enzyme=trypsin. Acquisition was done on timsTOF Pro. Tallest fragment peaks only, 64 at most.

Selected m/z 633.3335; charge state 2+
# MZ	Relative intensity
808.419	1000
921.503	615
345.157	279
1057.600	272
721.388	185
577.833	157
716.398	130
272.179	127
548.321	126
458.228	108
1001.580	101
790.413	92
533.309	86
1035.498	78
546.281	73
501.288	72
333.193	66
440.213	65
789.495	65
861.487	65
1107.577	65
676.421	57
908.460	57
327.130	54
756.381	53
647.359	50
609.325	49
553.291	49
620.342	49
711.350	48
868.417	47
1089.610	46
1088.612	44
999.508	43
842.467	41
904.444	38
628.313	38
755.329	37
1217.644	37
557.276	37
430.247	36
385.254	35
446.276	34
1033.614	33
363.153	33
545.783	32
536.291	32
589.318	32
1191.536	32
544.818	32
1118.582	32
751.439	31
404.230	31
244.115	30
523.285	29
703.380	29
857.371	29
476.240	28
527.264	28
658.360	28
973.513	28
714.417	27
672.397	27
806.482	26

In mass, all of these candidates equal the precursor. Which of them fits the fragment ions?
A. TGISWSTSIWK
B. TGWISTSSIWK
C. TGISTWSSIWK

Candidate B: TGWISTSSIWK.

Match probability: 0.99
Annotated peaks: 808.419 -> y7, 921.503 -> y8, 345.157 -> b3, 721.388 -> y6, 790.413 -> y7-H2O, 533.309 -> y4, 333.193 -> y2, 1107.577 -> y9, 620.342 -> y5, 628.313 -> b6-H2O, 446.276 -> y3, 363.153 -> STSS internal, 545.783 -> y9-NH3²⁺, 703.380 -> y6-H2O, 527.264 -> b5-H2O